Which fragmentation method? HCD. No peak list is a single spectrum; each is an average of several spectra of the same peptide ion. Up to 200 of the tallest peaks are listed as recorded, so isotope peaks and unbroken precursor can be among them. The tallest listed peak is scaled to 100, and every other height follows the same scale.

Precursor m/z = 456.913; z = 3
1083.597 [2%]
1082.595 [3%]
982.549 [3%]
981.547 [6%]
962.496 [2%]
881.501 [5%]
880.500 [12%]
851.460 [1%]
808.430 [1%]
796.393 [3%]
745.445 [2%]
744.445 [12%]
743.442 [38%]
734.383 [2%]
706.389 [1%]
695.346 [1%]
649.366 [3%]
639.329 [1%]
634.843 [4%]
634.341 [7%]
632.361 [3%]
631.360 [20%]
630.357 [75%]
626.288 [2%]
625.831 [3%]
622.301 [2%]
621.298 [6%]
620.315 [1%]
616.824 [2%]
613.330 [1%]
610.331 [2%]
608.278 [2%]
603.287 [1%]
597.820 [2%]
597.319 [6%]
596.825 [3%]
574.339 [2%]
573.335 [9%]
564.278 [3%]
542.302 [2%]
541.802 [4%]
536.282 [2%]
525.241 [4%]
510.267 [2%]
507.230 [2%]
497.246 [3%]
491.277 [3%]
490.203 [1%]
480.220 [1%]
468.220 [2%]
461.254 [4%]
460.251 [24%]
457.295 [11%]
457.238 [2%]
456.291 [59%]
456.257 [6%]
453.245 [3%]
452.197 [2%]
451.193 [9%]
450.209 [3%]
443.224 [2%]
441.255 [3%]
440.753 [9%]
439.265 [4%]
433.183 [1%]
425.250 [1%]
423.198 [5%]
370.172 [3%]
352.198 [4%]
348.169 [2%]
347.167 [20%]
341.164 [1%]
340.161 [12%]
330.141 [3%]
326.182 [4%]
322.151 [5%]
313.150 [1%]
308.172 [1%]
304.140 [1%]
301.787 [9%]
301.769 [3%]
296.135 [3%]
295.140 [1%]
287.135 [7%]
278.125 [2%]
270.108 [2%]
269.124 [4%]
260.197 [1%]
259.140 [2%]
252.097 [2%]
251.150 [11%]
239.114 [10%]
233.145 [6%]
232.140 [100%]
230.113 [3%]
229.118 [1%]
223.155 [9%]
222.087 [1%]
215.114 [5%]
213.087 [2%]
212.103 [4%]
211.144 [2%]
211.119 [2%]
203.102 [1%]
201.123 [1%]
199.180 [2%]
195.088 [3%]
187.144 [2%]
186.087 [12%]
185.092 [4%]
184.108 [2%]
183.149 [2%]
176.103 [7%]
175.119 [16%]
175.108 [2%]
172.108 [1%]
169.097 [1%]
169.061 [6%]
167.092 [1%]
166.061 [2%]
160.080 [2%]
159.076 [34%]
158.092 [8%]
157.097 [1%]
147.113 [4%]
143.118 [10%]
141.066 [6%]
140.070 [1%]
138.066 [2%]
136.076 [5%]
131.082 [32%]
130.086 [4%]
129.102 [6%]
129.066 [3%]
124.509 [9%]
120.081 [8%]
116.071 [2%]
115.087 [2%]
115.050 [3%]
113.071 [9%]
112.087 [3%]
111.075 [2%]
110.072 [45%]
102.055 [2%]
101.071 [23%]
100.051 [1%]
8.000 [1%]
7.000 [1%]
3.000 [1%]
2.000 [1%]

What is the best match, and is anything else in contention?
{"TGQTTHLGILDGR": "near certain, 99%"}

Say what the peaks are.
175.119 → y1+
232.140 → y2+
347.167 → y3+
460.251 → y4+
573.335 → y5+
630.357 → y6+
743.442 → y7+
880.500 → y8+
440.753 → y8++
981.547 → y9+
491.277 → y9++
1082.595 → y10+
541.802 → y10++
634.341 → y12++
159.076 → b2+
287.135 → b3+
626.288 → b6+
796.393 → b8+
158.092 → y1-NH3+
215.114 → y2-NH3+
330.141 → y3-NH3+
443.224 → y4-NH3+
613.330 → y6-NH3+
596.825 → y11-H2O++
597.319 → y11-NH3++
625.831 → y12-NH3++
141.066 → b2-H2O+
269.124 → b3-H2O+
270.108 → b3-NH3+
370.172 → b4-H2O+
608.278 → b6-H2O+
131.082 → a2+
259.140 → a3+
175.108 → internal TT-CO
185.092 → internal TT-H2O
186.087 → internal GQ
201.123 → internal LD-CO
203.102 → internal TT
211.119 → internal TH-CO
212.103 → internal QT-H2O
223.155 → internal HL-CO
229.118 → internal LD
230.113 → internal QT
239.114 → internal TH
251.150 → internal HL
308.172 → internal HLG
322.151 → internal TTH-H2O
340.161 → internal TTH
352.198 → internal THL
453.245 → internal TTHL
468.220 → internal QTTH
101.071 → Q immonium
110.072 → H immonium
112.087 → R-NH3 immonium
111.075 → H immonium isotope
160.080 → b2+ isotope
233.145 → y2+ isotope
341.164 → internal TTH isotope
348.169 → y3+ isotope
441.255 → y8++ isotope
461.254 → y4+ isotope
542.302 → y10++ isotope
574.339 → y5+ isotope
597.820 → y11-NH3++ isotope
631.360 → y6+ isotope
632.361 → y6+ 2nd isotope
634.843 → y12++ isotope
744.445 → y7+ isotope
745.445 → y7+ 2nd isotope
881.501 → y8+ isotope
982.549 → y9+ isotope
1083.597 → y10+ isotope